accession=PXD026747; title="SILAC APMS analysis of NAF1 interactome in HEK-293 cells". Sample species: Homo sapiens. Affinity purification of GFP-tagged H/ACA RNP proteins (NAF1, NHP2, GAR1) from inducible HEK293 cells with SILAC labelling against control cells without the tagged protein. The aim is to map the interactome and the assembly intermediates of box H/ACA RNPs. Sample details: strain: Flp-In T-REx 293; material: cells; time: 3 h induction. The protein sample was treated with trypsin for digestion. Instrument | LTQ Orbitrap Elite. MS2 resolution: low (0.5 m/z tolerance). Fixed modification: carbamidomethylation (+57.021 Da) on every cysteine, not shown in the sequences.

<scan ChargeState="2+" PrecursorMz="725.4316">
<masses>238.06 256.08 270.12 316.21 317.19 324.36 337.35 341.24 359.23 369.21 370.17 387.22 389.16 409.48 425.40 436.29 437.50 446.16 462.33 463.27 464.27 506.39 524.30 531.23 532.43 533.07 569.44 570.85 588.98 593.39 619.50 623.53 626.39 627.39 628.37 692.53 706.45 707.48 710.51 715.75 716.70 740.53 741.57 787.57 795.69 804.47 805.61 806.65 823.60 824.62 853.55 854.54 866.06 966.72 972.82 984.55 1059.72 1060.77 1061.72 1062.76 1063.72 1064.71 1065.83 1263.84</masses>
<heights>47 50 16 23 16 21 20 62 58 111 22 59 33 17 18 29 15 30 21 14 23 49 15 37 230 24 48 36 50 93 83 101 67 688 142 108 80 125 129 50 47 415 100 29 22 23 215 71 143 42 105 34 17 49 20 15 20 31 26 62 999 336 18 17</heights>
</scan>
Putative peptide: VSSLPLLLPYWR(+6) (very strong, 99%)
Theoretical neutral mass: 1448.8487 Da; Error: -0.0 ppm; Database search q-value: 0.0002; From protein: Isoamyl acetate-hydrolyzing esterase 1 homolog (IAH1, Q2TAA2); Protein's organism: Homo sapiens; Observed mass: 1448.849 Da
Labelled peaks: 359.23 [a4+]; 369.21 [b4-H2O+]; 370.17 [b4-H2O+ M+1]; 387.22 [b4+]; 532.43 [y8++]; 569.44 [a6+]; 588.98 [y9++]; 623.53 [y10-H2O++]; 627.39 [y4+]; 628.37 [y4+ M+1]; 692.53 [b7-H2O+]; 710.51 [b7+]; 740.53 [y5+]; 741.57 [y5+ M+1]; 795.69 [a8+]; 805.61 [b8-H2O+]; 806.65 [b8-H2O+ M+1]; 823.60 [b8+]; 824.62 [b8+ M+1]; 853.55 [y6+]; 854.54 [y6+ M+1]; 966.72 [y7+]; 1063.72 [y8+]; 1064.71 [y8+ M+1]